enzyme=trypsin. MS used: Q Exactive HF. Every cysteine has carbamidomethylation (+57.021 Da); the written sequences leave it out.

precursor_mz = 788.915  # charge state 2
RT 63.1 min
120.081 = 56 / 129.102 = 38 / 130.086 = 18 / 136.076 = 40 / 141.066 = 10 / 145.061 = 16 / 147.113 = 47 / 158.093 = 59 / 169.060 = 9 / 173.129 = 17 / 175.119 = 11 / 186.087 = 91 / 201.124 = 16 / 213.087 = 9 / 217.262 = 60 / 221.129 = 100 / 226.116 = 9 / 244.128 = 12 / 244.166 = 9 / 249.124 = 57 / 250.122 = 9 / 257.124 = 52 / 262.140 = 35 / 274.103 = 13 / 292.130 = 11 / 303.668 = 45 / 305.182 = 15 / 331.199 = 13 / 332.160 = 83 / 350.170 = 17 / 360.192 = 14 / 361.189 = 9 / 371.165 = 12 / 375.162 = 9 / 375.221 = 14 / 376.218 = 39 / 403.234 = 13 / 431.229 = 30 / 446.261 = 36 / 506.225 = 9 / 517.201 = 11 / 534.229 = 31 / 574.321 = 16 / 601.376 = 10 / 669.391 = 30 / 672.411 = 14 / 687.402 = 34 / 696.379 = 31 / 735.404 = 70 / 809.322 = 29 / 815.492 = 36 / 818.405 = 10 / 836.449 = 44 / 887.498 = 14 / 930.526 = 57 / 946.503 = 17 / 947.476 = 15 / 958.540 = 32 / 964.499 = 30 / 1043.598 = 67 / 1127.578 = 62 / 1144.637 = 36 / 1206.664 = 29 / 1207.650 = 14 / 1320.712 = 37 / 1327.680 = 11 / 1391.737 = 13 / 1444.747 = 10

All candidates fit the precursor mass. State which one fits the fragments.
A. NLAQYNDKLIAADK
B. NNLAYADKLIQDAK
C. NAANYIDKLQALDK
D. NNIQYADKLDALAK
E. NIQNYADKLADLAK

Best fit: C

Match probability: 0.90
Fragment ions: 129.102 (y1-H2O), 130.086 (y1-NH3), 136.076 (imm(Y)), 147.113 (y1), 158.093 (a2), 169.060 (b2-NH3), 186.087 (b2), 244.128 (y2-H2O), 257.124 (b3), 262.140 (y2), 371.165 (b4), 375.221 (y3), 446.261 (y4), 506.225 (int NYID), 517.201 (b5-NH3), 534.229 (b5), 574.321 (y5), 669.391 (y6-H2O), 687.402 (y6), 696.379 (y12++), 815.492 (y7), 930.526 (y8), 1043.598 (y9), 1206.664 (y10), 1320.712 (y11), 1391.737 (y12)